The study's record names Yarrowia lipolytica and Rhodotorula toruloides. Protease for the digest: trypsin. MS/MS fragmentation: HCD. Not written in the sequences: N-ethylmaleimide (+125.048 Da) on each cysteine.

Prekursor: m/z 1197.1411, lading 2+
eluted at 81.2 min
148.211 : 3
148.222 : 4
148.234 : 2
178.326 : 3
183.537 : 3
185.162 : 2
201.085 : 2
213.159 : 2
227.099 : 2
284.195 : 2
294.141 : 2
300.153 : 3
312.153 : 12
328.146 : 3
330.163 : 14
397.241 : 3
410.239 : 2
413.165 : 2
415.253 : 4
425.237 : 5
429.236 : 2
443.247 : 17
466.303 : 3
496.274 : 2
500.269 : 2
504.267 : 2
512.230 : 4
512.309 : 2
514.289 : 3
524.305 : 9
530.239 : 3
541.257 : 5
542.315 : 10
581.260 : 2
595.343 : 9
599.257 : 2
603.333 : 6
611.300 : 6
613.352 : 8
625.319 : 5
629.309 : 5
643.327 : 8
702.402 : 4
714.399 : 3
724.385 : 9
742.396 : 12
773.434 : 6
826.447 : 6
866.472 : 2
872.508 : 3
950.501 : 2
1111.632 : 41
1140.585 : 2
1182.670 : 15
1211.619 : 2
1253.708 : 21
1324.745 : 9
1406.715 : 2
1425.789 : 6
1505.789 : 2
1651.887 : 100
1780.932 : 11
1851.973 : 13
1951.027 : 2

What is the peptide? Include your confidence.
ETVIVAEPETAAAPAAVAVVEEVK (high)

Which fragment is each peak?
- int AE, 201.09
- int VI, 213.16
- int IVA, 284.20
- int VAE, 300.15
- b(3)-H2O, 312.15
- b(3), 330.16
- int PAAVA, 410.24
- a(4), 415.25
- b(4)-H2O, 425.24
- b(4), 443.25
- y(4), 504.27
- b(5)-H2O, 524.31
- int PETAAA, 541.26
- b(5), 542.32
- b(6)-H2O, 595.34
- y(5), 603.33
- b(6), 613.35
- y(6), 702.40
- a(7), 714.40
- b(7)-H2O, 724.39
- b(7), 742.40
- y(7), 773.43
- y(17)^2, 826.45
- y(8), 872.51
- y(11), 1111.63
- b(11), 1140.59
- y(12), 1182.67
- b(12), 1211.62
- y(13), 1253.71
- y(14), 1324.75
- y(15), 1425.79
- y(17), 1651.89
- y(18), 1780.93
- y(19), 1851.97
- y(20), 1951.03

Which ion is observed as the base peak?
Ion y(17) is the peak at m/z 1651.887: the last 17 residues (PETAAAPAAVAVVEEVK), charge 1+.

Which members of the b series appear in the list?
b3, b4, b5, b6, b7, b11 and b12.

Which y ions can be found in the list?
y4, y5, y6, y7, y8, y11, y12, y13, y14, y15, y17, y18, y19 and y20.

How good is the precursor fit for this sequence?
The deviation from the calculated m/z of 1197.1441 is -2.5 ppm.